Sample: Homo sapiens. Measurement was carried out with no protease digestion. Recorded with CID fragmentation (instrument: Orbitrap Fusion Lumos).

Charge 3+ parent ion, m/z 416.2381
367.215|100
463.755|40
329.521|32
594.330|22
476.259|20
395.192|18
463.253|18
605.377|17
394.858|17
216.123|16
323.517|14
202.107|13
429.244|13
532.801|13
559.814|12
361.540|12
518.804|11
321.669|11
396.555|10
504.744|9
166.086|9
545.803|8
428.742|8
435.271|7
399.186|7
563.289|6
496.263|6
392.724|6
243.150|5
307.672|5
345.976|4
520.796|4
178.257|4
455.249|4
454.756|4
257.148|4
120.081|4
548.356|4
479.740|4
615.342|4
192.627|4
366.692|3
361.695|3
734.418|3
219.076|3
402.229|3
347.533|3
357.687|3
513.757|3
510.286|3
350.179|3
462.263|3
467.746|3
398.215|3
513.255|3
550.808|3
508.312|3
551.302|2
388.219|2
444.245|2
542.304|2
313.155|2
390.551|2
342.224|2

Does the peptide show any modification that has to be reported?
No, none to report.

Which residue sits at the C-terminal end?
Phenylalanine (F).

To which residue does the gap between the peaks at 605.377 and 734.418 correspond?
The peaks are 129.041 apart, matching glutamate (E) with residue mass 129.043.

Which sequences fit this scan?
RAREEGIRLF (prob. 0.99)

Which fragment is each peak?
166.086: y1
435.271: y3
548.356: y4
605.377: y5
734.418: y6
510.286: y8²⁺
545.803: y9²⁺
192.627: b3²⁺
257.148: b4²⁺
321.669: b5²⁺
350.179: b6²⁺
496.263: b4-NH3
313.155: b5-NH3²⁺
476.259: b8-NH3²⁺
532.801: b9-NH3²⁺
120.081: imm F

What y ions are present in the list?
y1, y3, y4, y5, y6, y8 and y9.

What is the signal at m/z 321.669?
The signal at m/z 321.669 is annotated b5²⁺: the first 5 residues (RAREE), charge 2+.

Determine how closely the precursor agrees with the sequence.
By calculation the m/z is 416.2387, which means an error of -1.4 ppm.